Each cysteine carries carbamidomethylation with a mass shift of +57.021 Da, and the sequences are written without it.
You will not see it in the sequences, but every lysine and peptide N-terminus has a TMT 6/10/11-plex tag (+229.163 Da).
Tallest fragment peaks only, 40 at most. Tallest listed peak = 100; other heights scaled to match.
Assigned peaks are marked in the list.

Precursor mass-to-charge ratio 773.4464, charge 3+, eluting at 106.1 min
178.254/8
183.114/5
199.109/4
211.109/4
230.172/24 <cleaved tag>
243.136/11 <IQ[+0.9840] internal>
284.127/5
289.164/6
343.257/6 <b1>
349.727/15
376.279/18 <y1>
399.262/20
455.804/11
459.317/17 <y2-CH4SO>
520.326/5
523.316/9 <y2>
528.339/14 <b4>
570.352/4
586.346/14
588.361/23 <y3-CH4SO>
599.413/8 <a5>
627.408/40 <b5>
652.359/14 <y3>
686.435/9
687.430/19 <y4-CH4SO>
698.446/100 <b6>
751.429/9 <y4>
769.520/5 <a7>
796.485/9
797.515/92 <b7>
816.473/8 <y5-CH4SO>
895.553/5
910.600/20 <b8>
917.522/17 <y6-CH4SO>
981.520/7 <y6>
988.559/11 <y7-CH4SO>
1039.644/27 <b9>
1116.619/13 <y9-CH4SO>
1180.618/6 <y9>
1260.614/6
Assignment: LAGGVAVIQ[+0.9840]VGAATEVEM[+15.9949]K
Est. probability: 0.99
PTMs: deamidation on Q9 and oxidation on M18; Theoretical neutral mass: 2317.2969 Da; Bonds covered: 13 of 18; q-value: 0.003; From protein: Chaperonin GroEL (groEL, B8FNT7)

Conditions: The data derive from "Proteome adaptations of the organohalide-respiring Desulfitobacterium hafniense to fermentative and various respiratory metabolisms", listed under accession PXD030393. Species sampled: Desulfitobacterium hafniense DCB-2. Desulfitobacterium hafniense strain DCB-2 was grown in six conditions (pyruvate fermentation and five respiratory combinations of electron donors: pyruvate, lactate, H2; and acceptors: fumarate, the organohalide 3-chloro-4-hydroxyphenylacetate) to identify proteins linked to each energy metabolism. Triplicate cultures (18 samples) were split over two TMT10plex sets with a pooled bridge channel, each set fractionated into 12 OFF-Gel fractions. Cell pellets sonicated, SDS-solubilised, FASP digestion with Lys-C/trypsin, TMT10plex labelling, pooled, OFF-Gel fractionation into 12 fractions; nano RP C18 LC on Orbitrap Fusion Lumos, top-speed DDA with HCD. Sample conditions: strain: DCB-2; material: cells; extract: OFF-Gel peptide fraction; fraction: 01. Cleaved with trypsin. Acquired on Orbitrap Fusion Lumos with HCD.